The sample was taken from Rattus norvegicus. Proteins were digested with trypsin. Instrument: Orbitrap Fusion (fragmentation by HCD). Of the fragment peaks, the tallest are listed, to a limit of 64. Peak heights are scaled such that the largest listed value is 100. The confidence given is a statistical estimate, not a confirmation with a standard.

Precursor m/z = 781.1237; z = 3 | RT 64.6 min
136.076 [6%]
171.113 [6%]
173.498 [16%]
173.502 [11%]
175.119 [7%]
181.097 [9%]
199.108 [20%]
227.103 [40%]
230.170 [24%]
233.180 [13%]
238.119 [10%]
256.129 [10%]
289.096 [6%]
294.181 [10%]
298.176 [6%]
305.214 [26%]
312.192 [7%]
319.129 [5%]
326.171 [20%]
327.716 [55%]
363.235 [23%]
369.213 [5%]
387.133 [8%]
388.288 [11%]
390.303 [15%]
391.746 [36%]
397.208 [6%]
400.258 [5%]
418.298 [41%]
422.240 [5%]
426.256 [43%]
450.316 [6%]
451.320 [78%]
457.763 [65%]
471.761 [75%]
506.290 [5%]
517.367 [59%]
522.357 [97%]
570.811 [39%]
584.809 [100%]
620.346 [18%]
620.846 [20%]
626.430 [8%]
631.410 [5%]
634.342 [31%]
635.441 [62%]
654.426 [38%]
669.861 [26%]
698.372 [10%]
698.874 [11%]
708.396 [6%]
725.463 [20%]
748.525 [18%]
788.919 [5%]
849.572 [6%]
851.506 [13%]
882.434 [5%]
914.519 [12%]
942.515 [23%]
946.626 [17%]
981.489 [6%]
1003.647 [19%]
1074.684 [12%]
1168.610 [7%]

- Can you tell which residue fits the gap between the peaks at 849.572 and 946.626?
  The interval measures 97.054 and matches proline (P), residue mass 97.053.

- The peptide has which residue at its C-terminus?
  That is lysine (K).

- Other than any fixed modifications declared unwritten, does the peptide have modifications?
  Yes. To report: a TMTpro tag on the N-terminus, carbamidomethylation on C6 and a TMTpro tag on K17.

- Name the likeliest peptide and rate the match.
  [+304.2071]-IVHAGC[+57.0215]PEVAGPTLLAK[+304.2071] (confidence 99%)

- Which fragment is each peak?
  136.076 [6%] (?)
171.113 [6%] (int. VA)
173.498 [16%] (?)
173.502 [11%] (?)
175.119 [7%] (?)
181.097 [9%] (int. PT-H2O)
199.108 [20%] (int. PT)
227.103 [40%] (int. PE)
230.170 [24%] (?)
233.180 [13%] (?)
238.119 [10%] (int. GPT-H2O)
256.129 [10%] (int. GPT)
289.096 [6%] (int. AGC[+57.0215])
294.181 [10%] (int. PTL-H2O)
298.176 [6%] (?)
305.214 [26%] (intact tag)
312.192 [7%] (int. PTL)
319.129 [5%] (?)
326.171 [20%] (int. PEV)
327.716 [55%] (b3++)
363.235 [23%] (b4++)
369.213 [5%] (int. GPTL)
387.133 [8%] (int. C[+57.0215]PE)
388.288 [11%] (?)
390.303 [15%] (a1)
391.746 [36%] (b5++)
397.208 [6%] (int. PEVA)
400.258 [5%] (?)
418.298 [41%] (b1)
422.240 [5%] (?)
426.256 [43%] (?)
450.316 [6%] (?)
451.320 [78%] (y1)
457.763 [65%] (?)
471.761 [75%] (b6++)
506.290 [5%] (?)
517.367 [59%] (b2)
522.357 [97%] (y2)
570.811 [39%] (?)
584.809 [100%] (b8++)
620.346 [18%] (?)
620.846 [20%] (?)
626.430 [8%] (a3)
631.410 [5%] (?)
634.342 [31%] (b9++)
635.441 [62%] (y3)
654.426 [38%] (b3)
669.861 [26%] (b10++)
698.372 [10%] (b11++)
698.874 [11%] (b11++ 13C)
708.396 [6%] (?)
725.463 [20%] (b4)
748.525 [18%] (y4)
788.919 [5%] (?)
849.572 [6%] (y5)
851.506 [13%] (?)
882.434 [5%] (?)
914.519 [12%] (a6)
942.515 [23%] (b6)
946.626 [17%] (y6)
981.489 [6%] (?)
1003.647 [19%] (y7)
1074.684 [12%] (y8)
1168.610 [7%] (b8)

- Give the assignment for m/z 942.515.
  mz=942.515; ion=b6; description=the first 6 residues (IVHAGC), charge 1+

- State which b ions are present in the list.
  b1, b2, b3, b4, b5, b6, b8, b9, b10 and b11.

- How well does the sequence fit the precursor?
  m/z calculated: 781.1234. Resulting error: +0.3 ppm.